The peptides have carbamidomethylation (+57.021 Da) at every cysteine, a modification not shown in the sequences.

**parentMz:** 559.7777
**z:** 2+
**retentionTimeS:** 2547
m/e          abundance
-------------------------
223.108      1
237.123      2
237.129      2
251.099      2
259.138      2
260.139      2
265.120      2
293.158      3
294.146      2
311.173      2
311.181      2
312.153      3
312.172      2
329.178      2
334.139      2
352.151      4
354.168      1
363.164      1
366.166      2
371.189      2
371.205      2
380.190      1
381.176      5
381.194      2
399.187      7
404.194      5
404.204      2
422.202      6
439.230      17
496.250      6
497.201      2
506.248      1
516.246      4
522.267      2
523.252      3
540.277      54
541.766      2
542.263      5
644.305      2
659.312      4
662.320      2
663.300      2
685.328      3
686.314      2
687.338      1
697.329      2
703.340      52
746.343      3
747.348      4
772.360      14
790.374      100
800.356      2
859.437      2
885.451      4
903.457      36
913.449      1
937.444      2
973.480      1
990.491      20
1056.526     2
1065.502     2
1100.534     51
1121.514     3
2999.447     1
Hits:
  QSLSYTYTR: 0.99
Monoisotopic mass: 1117.5404 Da | Mass error: +0.4 ppm | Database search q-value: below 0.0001 | From protein: SAM50-like protein SPAC17C9.06 (SPAC17C9.06, Q10478) | Taxon: Schizosaccharomyces pombe | Measured neutral mass: 1117.541 Da | Residues the ladder does not order: Y7-R9
Peak assignments:
* 790.374 = y6
* 540.277 = y4
* 703.340 = y5
* 903.457 = y7
* 990.491 = y8
* 439.230 = y3
* 772.360 = y6-H2O
* 399.187 = b4-NH3
* 422.202 = y3-NH3
* 885.451 = y7-H2O
* 352.151 = int SYT
* 685.328 = y5-H2O
* 523.252 = y4-NH3
* 312.153 = b3-NH3
* 329.178 = b3
* 311.173 = b3-H2O
* 265.120 = int YT
* 237.123 = int YT-CO
* 686.314 = y5-NH3
* 366.166 = int TYT
* 522.267 = y4-H2O
* 334.139 = int SYT-H2O
* 663.300 = b6-NH3
* 662.320 = b6-H2O
* 259.138 = y2-NH3

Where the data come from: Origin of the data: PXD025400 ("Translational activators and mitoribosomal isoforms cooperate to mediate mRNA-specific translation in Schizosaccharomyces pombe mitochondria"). organism=Schizosaccharomyces pombe 927. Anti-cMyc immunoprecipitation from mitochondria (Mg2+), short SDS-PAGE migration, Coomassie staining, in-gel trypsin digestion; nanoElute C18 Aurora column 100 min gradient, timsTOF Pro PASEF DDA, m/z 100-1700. Sample conditions: material: mitochondria; extract: anti-cMyc immunoprecipitate. Peptides were produced with trypsin as the protease. Spectra from timsTOF Pro.